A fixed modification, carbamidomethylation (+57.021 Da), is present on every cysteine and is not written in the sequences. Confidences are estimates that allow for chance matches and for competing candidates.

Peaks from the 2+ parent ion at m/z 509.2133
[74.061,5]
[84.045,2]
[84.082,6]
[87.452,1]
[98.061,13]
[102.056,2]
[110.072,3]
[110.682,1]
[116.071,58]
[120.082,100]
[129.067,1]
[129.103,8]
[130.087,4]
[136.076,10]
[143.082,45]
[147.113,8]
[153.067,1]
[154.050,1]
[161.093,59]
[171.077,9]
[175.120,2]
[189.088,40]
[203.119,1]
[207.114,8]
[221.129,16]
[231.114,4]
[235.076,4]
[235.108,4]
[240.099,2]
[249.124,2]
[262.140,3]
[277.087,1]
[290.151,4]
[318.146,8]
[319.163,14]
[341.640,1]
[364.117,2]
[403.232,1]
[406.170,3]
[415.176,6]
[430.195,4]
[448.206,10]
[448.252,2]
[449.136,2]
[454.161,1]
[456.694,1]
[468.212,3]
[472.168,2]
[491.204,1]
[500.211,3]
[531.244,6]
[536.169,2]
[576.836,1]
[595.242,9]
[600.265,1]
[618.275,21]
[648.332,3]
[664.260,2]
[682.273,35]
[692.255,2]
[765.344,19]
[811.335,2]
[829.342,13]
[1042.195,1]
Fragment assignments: 147.113 -> y(1) | 262.140 -> y(2) | 319.163 -> y(3) | 448.206 -> y(4) | 595.242 -> y(5) | 682.273 -> y(6) | 341.640 -> y(6)²⁺ | 829.342 -> y(7) | 415.176 -> y(7)²⁺ | 189.088 -> b(2) | 129.103 -> y(1)-H2O | 130.087 -> y(1)-NH3 | 430.195 -> y(4)-H2O | 531.244 -> y(5)-CH4SO | 618.275 -> y(6)-CH4SO | 664.260 -> y(6)-H2O | 765.344 -> y(7)-CH4SO | 811.335 -> y(7)-H2O | 406.170 -> y(7)-H2O²⁺ | 456.694 -> y(8)-H2O²⁺ | 171.077 -> b(2)-H2O | 318.146 -> b(3)-H2O | 161.093 -> a(2) | 500.211 -> parent-H2O²⁺ | 207.114 -> int(FS-CO) | 221.129 -> int(TF-CO) | 231.114 -> int(TF-H2O) | 235.076 -> int(SM[Oxidation]) | 235.108 -> int(FS) | 249.124 -> int(TF) | 277.087 -> int(M[Oxidation]E) | 364.117 -> int(SM[Oxidation]E) | 449.136 -> int(M[Oxidation]EGD) | 74.061 -> immonium T | 84.045 -> immonium E-H2O | 84.082 -> immonium K-NH3 | 102.056 -> immonium E | 120.082 -> immonium F
Plausible peptides:
1. STFSM[Oxidation]EGDK: 99%
Modifications: oxidation on M5
Formula: C41H64N10O18S
Backbone bonds with an ion: 7 of 8
Protein match: Cellular retinoic acid-binding protein 1 (fabp7a, A0A8P4KRT7)
Protein positions: 83-91
Measured neutral mass: 1016.412 Da
Order taken from the database: S1-T2

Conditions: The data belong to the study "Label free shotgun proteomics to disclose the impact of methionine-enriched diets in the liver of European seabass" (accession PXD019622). Derived from Dicentrarchus labrax. The sample: material: liver; time: 85 days of feeding. The digest was prepared with trypsin. The mass spectrometer was Q Exactive.